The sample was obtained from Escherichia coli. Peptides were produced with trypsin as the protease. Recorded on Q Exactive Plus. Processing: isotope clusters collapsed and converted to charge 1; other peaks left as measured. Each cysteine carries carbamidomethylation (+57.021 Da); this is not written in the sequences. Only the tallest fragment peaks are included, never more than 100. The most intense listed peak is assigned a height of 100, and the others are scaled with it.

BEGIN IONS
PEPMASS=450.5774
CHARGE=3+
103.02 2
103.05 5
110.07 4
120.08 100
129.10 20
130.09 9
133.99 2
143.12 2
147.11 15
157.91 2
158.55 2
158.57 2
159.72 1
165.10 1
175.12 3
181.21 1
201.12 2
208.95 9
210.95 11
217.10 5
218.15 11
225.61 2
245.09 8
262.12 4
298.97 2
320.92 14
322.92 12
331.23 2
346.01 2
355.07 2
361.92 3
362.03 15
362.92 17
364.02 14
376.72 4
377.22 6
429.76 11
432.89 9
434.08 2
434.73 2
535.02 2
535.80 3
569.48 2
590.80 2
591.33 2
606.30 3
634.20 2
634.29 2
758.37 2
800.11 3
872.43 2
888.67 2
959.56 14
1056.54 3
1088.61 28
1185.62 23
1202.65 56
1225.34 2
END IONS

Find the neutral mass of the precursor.
1348.710 Da, where the mass equals 3 times (m/z − 1.00728).

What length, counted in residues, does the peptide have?
A total of 12 residues.

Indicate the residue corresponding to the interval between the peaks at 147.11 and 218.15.
Subtraction gives 71.04, which matches the residue mass of alanine (A) (71.04).

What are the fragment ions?
y1 +K at 147.11; y2 +A at 218.15; y3 +L at 331.23; y8++ at 429.76; y9 +T at 959.56; y10 +E at 1088.61; y11 +N at 1202.65; b2 +FN at 262.12; y1-H2O at 129.10; y1-NH3 at 130.09; y2-NH3 at 201.12; y10-H2O++ at 535.80; b2-NH3 at 245.09; immonium F at 120.08

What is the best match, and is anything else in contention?
FNETGRSQVLAK - secure, 99%

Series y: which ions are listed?
y1, y2, y3, y8, y9, y10 and y11.

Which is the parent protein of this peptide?
UTP--glucose-1-phosphate uridylyltransferase (galF, P0AAB7), residues 154 to 165.

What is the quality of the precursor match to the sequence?
Calculated m/z 450.5772 implies an error of +0.3 ppm.